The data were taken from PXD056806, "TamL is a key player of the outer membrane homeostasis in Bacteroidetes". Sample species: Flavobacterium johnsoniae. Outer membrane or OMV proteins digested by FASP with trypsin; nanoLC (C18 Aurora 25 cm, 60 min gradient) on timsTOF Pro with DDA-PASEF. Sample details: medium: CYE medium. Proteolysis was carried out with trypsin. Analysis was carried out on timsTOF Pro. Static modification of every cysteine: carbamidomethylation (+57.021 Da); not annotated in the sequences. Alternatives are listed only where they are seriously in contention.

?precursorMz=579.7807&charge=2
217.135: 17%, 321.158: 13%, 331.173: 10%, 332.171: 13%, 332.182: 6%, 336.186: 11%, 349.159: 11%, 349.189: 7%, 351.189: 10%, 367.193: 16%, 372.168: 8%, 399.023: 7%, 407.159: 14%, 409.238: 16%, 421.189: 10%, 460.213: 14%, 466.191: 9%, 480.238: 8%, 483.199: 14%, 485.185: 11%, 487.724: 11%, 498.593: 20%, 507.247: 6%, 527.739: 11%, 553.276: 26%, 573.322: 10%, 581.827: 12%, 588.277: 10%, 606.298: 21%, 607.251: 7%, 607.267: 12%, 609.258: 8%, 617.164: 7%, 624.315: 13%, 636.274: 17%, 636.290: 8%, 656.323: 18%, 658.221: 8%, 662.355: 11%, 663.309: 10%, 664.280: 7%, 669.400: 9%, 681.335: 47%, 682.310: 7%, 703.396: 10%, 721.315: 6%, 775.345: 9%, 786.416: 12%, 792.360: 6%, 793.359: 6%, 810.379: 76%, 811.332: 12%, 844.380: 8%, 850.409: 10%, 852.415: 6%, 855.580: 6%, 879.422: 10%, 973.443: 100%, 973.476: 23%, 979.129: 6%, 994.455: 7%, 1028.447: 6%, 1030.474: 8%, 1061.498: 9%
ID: GKYEGAWGYK (confidence 99%)
Mods: none | Chemical formula: C55H75N13O15 | Intensity explained: 43% | Bond coverage: 6 of 9 | Neutral mass: 1157.547 Da
Peaks accounted for: y3 +GYK (367.193), y4 +W (553.276), y5 +A (624.315), y6 +G (681.335), y7 +E (810.379), y8 +Y (973.443), b3 +GKY (349.189), b6 +EGA (606.298), b7 +W (792.360), y7-NH3 (793.359), b3-H2O (331.173), b4-H2O (460.213), b6-H2O (588.277), b7-NH3 (775.345), b9-H2O (994.455), int(GAWG) (372.168)